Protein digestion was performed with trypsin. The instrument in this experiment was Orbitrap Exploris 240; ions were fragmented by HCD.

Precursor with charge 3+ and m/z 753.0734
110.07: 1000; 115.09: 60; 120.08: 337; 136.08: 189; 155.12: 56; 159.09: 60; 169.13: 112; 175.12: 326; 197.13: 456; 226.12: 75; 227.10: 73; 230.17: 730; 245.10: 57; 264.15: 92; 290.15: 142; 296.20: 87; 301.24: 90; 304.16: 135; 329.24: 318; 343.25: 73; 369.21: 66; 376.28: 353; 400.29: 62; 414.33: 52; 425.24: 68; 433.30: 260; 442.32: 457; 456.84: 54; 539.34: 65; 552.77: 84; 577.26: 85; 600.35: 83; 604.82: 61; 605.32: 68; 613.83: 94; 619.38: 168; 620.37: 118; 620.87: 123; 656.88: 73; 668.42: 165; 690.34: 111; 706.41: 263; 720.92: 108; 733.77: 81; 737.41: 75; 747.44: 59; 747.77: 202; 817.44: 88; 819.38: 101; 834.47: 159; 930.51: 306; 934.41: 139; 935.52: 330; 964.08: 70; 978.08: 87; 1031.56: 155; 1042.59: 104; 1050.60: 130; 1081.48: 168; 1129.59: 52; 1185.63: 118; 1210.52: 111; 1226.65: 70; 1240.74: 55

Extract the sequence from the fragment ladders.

The neutral mass of the precursor (m/z 753.0734, 3+) is 2256.198 Da.

From a start of water plus a proton (19.018), the y ions read from the C-terminal end:
y1 376.28: +357.26 = K(+229.16)
y2 433.30: +57.02 = G
y3 619.38: +186.08 = W
y4 706.41: +87.03 = S
y5 834.47: +128.06 = Q
y6 935.52: +101.05 = T
y8 1129.59: +194.07 = a mass that would fit G + H
y9 1226.65: +97.06 = P
Remainder from the last y ion to MH+: 1030.56 = a gap (residues unknown)

The b ions, taken from the N-terminus, build up from a proton (1.007):
b1 329.24: +328.23 = V with the terminal +229.16
b2 442.32: +113.08 = L/I
b4 668.42: +226.10 = a mass that would fit E + P
b6 930.51: +262.09 = a mass that would fit D + F, or M + M
b7 1031.56: +101.05 = T
b9 1185.63: +154.07 = a mass that would fit G + P

b 1185.63 plus y 1129.59 differs from the neutral mass plus two protons by 57.01 = G
b 1185.63 plus y 935.52 differs from the neutral mass plus two protons by 137.06 = H

The steps fix (+229.16)-VL<gap 226.10><gap 262.09>TPGHTQSWGK(+229.16), where a mass stands for residues that they leave open. Mass does not tell L from I, so L stands for either.

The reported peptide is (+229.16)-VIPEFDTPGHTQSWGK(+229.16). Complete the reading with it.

226.10: PE, 226.095 by calculation
262.09: FD, 262.095 by calculation
Peptide mass: 2256.194 Da (calculated).

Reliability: confident
Peaks accounted for: 376.28: y1 | 433.30: y2 | 619.38: y3 | 706.41: y4 | 834.47: y5 | 935.52: y6 | 1129.59: y8 | 1226.65: y9 | 613.83: y9++ | 329.24: b1 | 442.32: b2 | 668.42: b4 | 930.51: b6 | 1031.56: b7 | 1185.63: b9 | 817.44: y5-NH3 | 604.82: y9-H2O++ | 301.24: a1 | 414.33: a2 | 227.10: int(PE) | 110.07: imm H | 120.08: imm F | 159.09: imm W | 230.17: tag ion | 605.32: y9-H2O++ iso1